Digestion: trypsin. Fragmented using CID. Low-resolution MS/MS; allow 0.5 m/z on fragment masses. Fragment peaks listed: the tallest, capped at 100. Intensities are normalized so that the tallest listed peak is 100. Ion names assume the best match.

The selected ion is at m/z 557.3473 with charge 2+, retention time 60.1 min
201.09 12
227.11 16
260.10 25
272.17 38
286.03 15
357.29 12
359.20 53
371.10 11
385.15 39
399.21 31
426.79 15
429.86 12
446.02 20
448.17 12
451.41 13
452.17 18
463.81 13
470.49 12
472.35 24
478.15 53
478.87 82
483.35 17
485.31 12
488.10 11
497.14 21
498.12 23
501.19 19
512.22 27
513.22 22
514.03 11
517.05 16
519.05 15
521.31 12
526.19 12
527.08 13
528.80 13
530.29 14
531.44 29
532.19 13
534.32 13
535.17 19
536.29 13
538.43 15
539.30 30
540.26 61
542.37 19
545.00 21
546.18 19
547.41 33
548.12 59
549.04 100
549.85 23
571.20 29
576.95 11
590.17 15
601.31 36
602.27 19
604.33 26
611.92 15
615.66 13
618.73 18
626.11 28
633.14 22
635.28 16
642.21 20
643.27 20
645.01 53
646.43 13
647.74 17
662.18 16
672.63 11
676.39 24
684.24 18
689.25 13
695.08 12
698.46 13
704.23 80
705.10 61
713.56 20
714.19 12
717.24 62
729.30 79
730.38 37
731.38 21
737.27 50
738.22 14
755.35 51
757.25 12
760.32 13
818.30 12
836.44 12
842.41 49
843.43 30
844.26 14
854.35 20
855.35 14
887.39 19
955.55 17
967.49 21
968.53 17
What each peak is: y2 +IK = 260.10; y3 +V = 359.20; y4 +L = 472.35; y5 +E = 601.31; y6 +Q = 729.30; y7 +L = 842.41; y8 +L = 955.55; y8^2 = 478.15; b3 +SAL = 272.17; b4 +L = 385.15; b6 +QE = 642.21; b7 +L = 755.35; b8 +V = 854.35; b9 +I = 967.49; b8-H2O = 836.44; p-H2O^2 = 548.12; y6 13C = 730.38; y7 13C = 843.43; b8 13C = 855.35; b9 13C = 968.53
Leading candidate: SALLQELVIK
Confidence: 99%
Mods: none; Chemical formula: C51H92N12O15; Theoretical neutral mass: 1112.6805 Da; Precursor mass error: -0.4 ppm; Share of listed intensity explained: 28%; Bond coverage: 8 of 9; Residues whose order the peaks leave open: S1-A2